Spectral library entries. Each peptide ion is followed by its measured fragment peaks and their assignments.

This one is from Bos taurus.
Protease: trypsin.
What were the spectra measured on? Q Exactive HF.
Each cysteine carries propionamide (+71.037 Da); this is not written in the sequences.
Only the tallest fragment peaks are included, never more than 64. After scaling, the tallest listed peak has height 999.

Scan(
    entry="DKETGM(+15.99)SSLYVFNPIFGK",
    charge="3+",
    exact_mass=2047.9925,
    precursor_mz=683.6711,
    mz=[143.1183, 147.1127, 169.0978, 175.1192, 181.0614, 183.1493, 196.2519, 201.1230, 204.1351, 211.1445, 212.9619, 212.9833, 213.1227, 219.1482, 226.1168, 227.1750, 229.1181, 235.1434, 249.1599, 262.0890, 262.1186, 263.1396, 299.5894, 325.1868, 351.2032, 361.1824, 401.1300, 553.2565, 561.2595, 561.3409, 614.2755, 675.3792, 676.3713, 678.2787, 719.3625, 822.4525, 834.3225, 838.3989, 852.3241, 918.8290, 921.5168, 938.3874, 965.4194, 966.4469, 997.6964, 1084.5793, 1110.5063, 1128.4845],
    intensity=[103, 262, 97, 196, 103, 250, 98, 189, 184, 141, 358, 134, 121, 124, 123, 163, 237, 200, 236, 109, 162, 128, 109, 129, 517, 160, 227, 117, 119, 892, 137, 485, 131, 234, 236, 999, 136, 136, 139, 127, 473, 143, 320, 170, 125, 291, 127, 192],
    assignment=["", "y1", "", "", "", "internal PI-CO", "", "internal SL", "y2", "internal PI", "", "", "", "", "b2-H2O", "", "", "internal YV-CO", "", "", "internal FN", "internal YV", "", "internal NPI", "y3", "", "", "", "", "y5", "b11^2", "y6", "", "b6", "", "y7", "b8-H2O", "", "b8", "", "y8", "", "b9", "", "", "y9", "", "b10"]
)
Probability correct: 0.99

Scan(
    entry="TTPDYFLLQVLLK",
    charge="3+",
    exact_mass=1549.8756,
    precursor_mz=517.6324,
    mz=[110.0709, 112.0758, 120.0807, 129.1023, 130.0861, 134.0448, 136.0756, 147.1125, 157.0969, 159.0767, 173.1282, 175.1064, 185.0919, 185.1644, 199.1810, 201.1234, 203.1020, 213.0863, 213.1599, 219.1157, 228.1346, 229.1001, 233.1125, 233.1641, 242.1495, 247.1104, 260.1970, 261.1595, 291.7012, 303.5630, 323.2055, 341.2179, 342.1822, 348.1559, 355.2346, 373.2804, 376.1494, 425.2202, 454.3024, 472.3487, 477.2094, 495.2198, 523.2153, 542.2227, 560.2349, 578.2480, 582.3969, 583.3827, 588.3204, 600.4063, 606.2480, 608.3055, 636.2978, 663.2737, 689.2894, 707.2955, 713.4899, 725.3031, 788.3660, 802.3779, 820.3879, 826.5733, 973.6432, 1136.6981],
    intensity=[112, 107, 999, 275, 849, 108, 194, 405, 260, 66, 126, 603, 163, 88, 132, 144, 439, 634, 112, 177, 140, 131, 155, 240, 230, 62, 312, 258, 65, 69, 63, 287, 100, 103, 84, 285, 526, 333, 243, 332, 123, 195, 142, 85, 126, 68, 100, 267, 69, 454, 63, 106, 202, 112, 216, 190, 733, 70, 161, 100, 72, 316, 80, 88],
    assignment=["", "", "imm(F)", "y1-H2O", "y1-NH3", "", "imm(Y)", "y1", "", "", "", "a2", "b2-H2O", "internal VL-CO", "", "", "b2", "internal PD", "internal VL", "", "internal QV", "", "", "internal FL-CO", "internal LQ", "", "y2", "internal FL", "", "", "", "internal LQV", "", "", "internal LLQ", "y3", "internal PDY", "", "internal LLQV", "y4", "", "", "internal PDYF", "", "b5-H2O", "b5", "", "y5-NH3", "", "y5", "", "", "internal PDYFL", "", "", "b6-H2O", "y6", "", "", "", "b7-H2O", "y7", "y8", "y9"]
)
Probability correct: 0.99